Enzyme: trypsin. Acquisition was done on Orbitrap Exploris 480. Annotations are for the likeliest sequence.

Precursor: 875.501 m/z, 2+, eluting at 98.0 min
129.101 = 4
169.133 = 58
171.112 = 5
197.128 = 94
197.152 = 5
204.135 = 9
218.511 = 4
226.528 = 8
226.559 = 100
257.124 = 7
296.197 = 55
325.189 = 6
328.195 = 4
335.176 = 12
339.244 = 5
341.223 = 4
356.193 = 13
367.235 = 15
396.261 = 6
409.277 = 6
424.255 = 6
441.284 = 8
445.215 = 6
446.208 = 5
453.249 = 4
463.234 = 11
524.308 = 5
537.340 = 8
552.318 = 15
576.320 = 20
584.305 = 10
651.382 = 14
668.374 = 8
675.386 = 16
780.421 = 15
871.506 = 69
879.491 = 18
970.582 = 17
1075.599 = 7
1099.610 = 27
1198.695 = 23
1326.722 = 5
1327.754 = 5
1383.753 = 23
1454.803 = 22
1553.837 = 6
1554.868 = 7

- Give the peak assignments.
  129.10 is y1-H2O; 169.13 is a2; 171.11 is int VA; 197.13 is b2; 204.14 is y2; 257.12 is int AGQ; 296.20 is b3; 335.18 is y3; 356.19 is int VAGQ; 367.24 is b4; 396.26 is a5; 424.26 is b5; 446.21 is y4-NH3; 463.23 is y4; 537.34 is int PVVLQ; 552.32 is b6; 576.32 is y5; 651.38 is b7; 675.39 is y6; 780.42 is b8; 871.51 is y8; 879.49 is b9; 970.58 is y9; 1075.60 is b11; 1099.61 is y10; 1198.70 is y11; 1383.75 is y13; 1454.80 is y14

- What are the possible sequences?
  - PVVAGQVEVPVVLQMGK: 0.99

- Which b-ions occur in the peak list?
  b2, b3, b4, b5, b6, b7, b8, b9 and b11.

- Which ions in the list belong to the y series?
  y2, y3, y4, y5, y6, y8, y9, y10, y11, y13 and y14.

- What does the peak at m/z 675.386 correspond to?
  The peak at m/z 675.386 is assigned to y6, which represents the last 6 residues (VLQMGK), charge 1+.

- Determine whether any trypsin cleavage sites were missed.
  Count: 0.